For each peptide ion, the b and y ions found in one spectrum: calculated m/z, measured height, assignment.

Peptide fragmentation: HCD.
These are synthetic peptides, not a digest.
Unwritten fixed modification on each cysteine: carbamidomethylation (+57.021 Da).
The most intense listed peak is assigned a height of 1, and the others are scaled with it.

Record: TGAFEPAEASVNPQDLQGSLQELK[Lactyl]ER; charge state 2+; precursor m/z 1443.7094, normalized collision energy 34
159.076=0.185 = b_2
175.119=0.899 = y_1
230.114=0.371 = b_3
304.162=0.317 = y_2
377.182=0.125 = b_4
504.278=0.290 = y_3
506.225=0.166 = b_5
617.362=0.385 = y_4
746.404=0.309 = y_5
874.463=0.180 = y_6
961.426=0.131 = b_10
987.547=0.188 = y_7
1074.579=0.168 = y_8
1131.600=0.698 = y_9
1259.659=0.287 = y_10
1372.743=0.553 = y_11
1487.770=0.228 = y_12
1712.881=1.000 = y_14
1826.924=0.480 = y_15

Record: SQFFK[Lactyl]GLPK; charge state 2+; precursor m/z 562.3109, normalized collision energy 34
147.113=0.504 = y_1
216.098=1.000 = b_2
244.166=0.919 = y_2
357.250=0.101 = y_3
363.166=0.126 = b_3
381.231=0.043 = y_6^2
414.271=0.277 = y_4
614.387=0.372 = y_5
761.456=0.500 = y_6
908.524=0.981 = y_7

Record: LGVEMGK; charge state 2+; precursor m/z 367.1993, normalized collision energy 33
147.113=0.539 = y_1
171.113=0.187 = b_2
204.134=1.000 = y_2
270.181=0.018 = b_3
282.147=0.010 = y_5^2
335.175=0.942 = y_3
399.224=0.012 = b_4
464.217=0.402 = y_4
563.286=0.135 = y_5
620.307=0.732 = y_6

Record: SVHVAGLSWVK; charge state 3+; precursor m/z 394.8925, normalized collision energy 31
147.113=0.384 = y_1
187.108=0.171 = b_2
246.181=0.316 = y_2
260.150=0.114 = y_4^2
324.167=0.359 = b_3
380.721=0.016 = y_7^2
423.235=0.130 = b_4
432.261=0.269 = y_3
494.272=0.064 = b_5
498.785=0.042 = y_9^2
519.293=1.000 = y_4
551.294=0.358 = b_6
632.377=0.108 = y_5
664.378=0.088 = b_7
689.398=0.087 = y_6
751.410=0.014 = b_8
859.504=0.062 = y_8

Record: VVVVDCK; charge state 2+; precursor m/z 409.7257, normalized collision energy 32
147.113=0.092 = y_1
199.144=0.570 = b_2
298.213=0.037 = b_3
307.143=0.415 = y_2
310.657=0.026 = y_5^2
360.191=0.012 = y_6^2
397.281=0.002 = b_4
422.170=0.305 = y_3
512.308=0.008 = b_5
521.239=0.288 = y_4
620.307=1.000 = y_5
719.376=0.138 = y_6

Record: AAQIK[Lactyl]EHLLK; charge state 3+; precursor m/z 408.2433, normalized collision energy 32
143.081=0.292 = b_2
147.113=1.000 = y_1
187.144=0.018 = y_3^2
260.197=0.725 = y_2
271.140=0.081 = b_3
320.195=0.043 = y_5^2
373.281=0.164 = y_3
420.253=0.083 = y_6^2
476.795=0.251 = y_7^2
482.267=0.002 = b_8^2
510.340=0.078 = y_4
540.824=0.032 = y_8^2
576.343=0.043 = y_9^2
639.382=0.195 = y_5
713.383=0.017 = b_6
839.499=0.131 = y_6
952.583=0.036 = y_7